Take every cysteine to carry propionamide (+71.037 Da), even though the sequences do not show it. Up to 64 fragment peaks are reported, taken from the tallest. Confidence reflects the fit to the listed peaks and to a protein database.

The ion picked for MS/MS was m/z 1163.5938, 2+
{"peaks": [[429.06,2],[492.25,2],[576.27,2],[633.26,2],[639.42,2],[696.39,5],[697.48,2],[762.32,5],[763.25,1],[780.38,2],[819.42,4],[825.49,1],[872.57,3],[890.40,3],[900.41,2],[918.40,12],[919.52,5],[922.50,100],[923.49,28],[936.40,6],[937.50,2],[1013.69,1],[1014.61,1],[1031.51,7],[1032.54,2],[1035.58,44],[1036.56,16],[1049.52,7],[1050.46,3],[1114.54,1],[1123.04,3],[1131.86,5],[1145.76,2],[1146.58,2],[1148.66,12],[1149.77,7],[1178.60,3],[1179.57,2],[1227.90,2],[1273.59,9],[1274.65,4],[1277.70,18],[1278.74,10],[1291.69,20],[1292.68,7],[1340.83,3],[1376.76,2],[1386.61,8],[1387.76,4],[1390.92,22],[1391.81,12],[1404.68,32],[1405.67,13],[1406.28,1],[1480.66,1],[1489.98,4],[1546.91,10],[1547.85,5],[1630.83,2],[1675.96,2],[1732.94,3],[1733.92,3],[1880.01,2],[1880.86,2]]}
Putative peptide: EGLM(+15.99)FGEGVLEILPEGFGFLR (near certain)
Formula: C108H164N24O31S; Monoisotopic mass: 2325.1715 Da; Mass error: +0.7 ppm; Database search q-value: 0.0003; Order not shown by the fragments: E1-F5, G18-R21
Marked peaks:
922.50 y8
1035.58 y9
1404.68 b13
923.49 y8 iso1
1390.92 y12
1291.69 b12
1277.70 y11
1036.56 y9 iso1
1405.67 b13 iso1
1148.66 y10
1391.81 y12 iso1
918.40 b9-H2O
1278.74 y11 iso1
1546.91 y14
1273.59 b12-H2O
1386.61 b13-H2O
1031.51 b10-H2O
1292.68 b12 iso1
1049.52 b10
1149.77 y10 iso1
936.40 b9
1547.85 y14 iso1
762.32 b7-H2O
919.52 b9-H2O iso1
696.39 y6
1387.76 b13-H2O iso1
819.42 b8-H2O
1489.98 y13
1733.92 y16 iso1
1732.94 y16
1050.46 b10 iso1
1178.60 b11
1630.83 b15
633.26 b6-H2O
576.27 b5-H2O
780.38 b7
1032.54 b10-H2O iso1
429.06 b4-H2O
1376.76 a13
1675.96 y15
937.50 b9 iso1
697.48 y6 iso1
1179.57 b11 iso1
492.25 y4
639.42 y5
825.49 y7
763.25 b7-H2O iso1

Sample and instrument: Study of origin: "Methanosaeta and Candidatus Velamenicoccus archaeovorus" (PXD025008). Recorded for this sample: run type: fraction series; organism: Methanosaeta and Candidatus Velamenicoccus archaeovorus (enrichment culture); material: cells; medium: methanogenic medium with limonene as carbon source; fraction: gel slice 02. Proteolysis: trypsin. These are CID spectra acquired on LTQ Orbitrap Velos. Fragments were measured at unit resolution, so match them within 0.5 m/z.